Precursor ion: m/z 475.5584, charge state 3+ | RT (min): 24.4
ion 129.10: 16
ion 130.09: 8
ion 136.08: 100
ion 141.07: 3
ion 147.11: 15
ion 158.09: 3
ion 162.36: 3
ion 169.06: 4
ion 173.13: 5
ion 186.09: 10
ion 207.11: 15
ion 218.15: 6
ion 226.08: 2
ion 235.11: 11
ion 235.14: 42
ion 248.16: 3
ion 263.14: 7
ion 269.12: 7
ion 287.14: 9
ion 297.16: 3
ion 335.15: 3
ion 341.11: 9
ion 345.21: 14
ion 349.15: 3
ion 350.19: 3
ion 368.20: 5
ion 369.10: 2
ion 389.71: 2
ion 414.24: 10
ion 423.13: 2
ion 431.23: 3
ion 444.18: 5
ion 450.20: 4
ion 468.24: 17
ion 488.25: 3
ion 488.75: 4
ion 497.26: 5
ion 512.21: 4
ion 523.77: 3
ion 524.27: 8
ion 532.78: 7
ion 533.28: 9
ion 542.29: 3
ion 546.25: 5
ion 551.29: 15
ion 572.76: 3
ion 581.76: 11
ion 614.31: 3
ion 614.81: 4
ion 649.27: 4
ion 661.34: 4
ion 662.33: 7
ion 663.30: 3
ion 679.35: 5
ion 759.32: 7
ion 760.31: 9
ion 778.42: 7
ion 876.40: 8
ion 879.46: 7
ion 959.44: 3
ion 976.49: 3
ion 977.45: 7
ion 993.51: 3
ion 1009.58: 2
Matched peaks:
imm(Y) 136.08
a2 235.14
y1-18 129.10
y5-98 551.29
int YA-28 207.11
y1 147.11
y3 345.21
int YA 235.11
y10^2 581.76
int AN 186.09
y4-98 414.24
int ANT 287.14
y6-17 760.31
y1-17 130.09
y7 876.40
y8 977.45
int ANT-18 269.12
y6-18 759.32
y7-98 778.42
b2 263.14
y8-98 879.46
y10-98^2 532.78
y6-98 679.35
y9^2 546.25
y9-98^2 497.26
y5 649.27
int YANT 450.20
y11-98^2 isotope 614.81
y4 512.21
y9-98 993.51
y11^2 663.30
int AN-28 158.09
y8-18 959.44
int YAN 349.15
y11-98^2 614.31
y2 248.16
y10-18^2 572.76
y7-98^2 389.71
ID: VYANTVQHS(ph)PTK
Probability correct: 0.99
Modifications: phosphorylation on S9; Monoisotopic mass: 1423.6497 Da; Intensity explained: 77%; Bonds covered: 10 of 11; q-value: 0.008; Taxon: Trichoplusia ni; Stretches of unproven order: V6-Q7

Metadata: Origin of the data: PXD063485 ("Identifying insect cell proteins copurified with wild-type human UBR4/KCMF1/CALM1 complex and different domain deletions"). Taxonomy: Trichoplusia ni. Sample conditions: strain: High Five cells; material: purified recombinant human UBR4/KCMF1/CALM1 complex with copurified insect proteins; extract: HisTrap affinity and size-exclusion purification. Digested with trypsin. Acquisition: HCD on Orbitrap Exploris 480.